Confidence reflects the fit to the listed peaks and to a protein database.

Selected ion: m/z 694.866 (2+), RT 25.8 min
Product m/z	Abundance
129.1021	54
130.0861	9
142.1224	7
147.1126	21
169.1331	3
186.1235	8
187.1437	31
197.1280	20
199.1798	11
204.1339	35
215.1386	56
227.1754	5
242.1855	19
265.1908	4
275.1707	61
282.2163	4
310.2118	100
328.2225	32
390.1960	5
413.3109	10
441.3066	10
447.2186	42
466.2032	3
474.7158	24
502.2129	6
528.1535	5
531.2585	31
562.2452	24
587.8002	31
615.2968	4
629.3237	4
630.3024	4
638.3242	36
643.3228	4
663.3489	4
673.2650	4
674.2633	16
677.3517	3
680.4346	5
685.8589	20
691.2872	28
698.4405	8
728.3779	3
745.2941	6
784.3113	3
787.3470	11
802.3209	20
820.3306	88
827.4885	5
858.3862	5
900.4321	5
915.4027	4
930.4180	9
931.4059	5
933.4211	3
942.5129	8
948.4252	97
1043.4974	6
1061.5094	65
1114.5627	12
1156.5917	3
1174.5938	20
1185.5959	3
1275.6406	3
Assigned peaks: 147.1126 (y1); 204.1339 (y2); 275.1707 (y3); 390.1960 (y4); 447.2186 (y5); 562.2452 (y6); 691.2872 (y7); 820.3306 (y8); 948.4252 (y9); 474.7158 (y9^2+); 1061.5094 (y10); 531.2585 (y10^2+); 1174.5938 (y11); 587.8002 (y11^2+); 1275.6406 (y12); 638.3242 (y12^2+); 215.1386 (b2); 328.2225 (b3); 441.3066 (b4); 698.4405 (b6); 827.4885 (b7); 942.5129 (b8); 1114.5627 (b10); 1185.5959 (b11); 129.1021 (y1-18); 130.0861 (y1-17); 186.1235 (y2-18); 674.2633 (y7-17); 802.3209 (y8-18); 930.4180 (y9-18); 931.4059 (y9-17); 466.2032 (y9-17^2+); 1043.4974 (y10-18); 1156.5917 (y11-18); 629.3237 (y12-18^2+); 197.1280 (b2-18); 310.2118 (b3-18); 680.4346 (b6-18); 187.1437 (a2); 413.3109 (a4); 685.8589 (parent-18^2+); 199.1798 (IL-28 internal); 227.1754 (IL internal); 242.1855 (LK internal); 502.2129 (KEED internal)
Proposed sequence: LTILKEEDGDAGK 99%
Calculated monoisotopic mass: 1387.7195 Da; Intensity explained: 93%; Precursor neutral mass: 1387.717 Da; Order not fixed by the main ion series: none

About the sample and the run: Conditions of this sample: run type: standard. How were the ions fragmented? By HCD. No biological sample was used; the peptides were synthesised.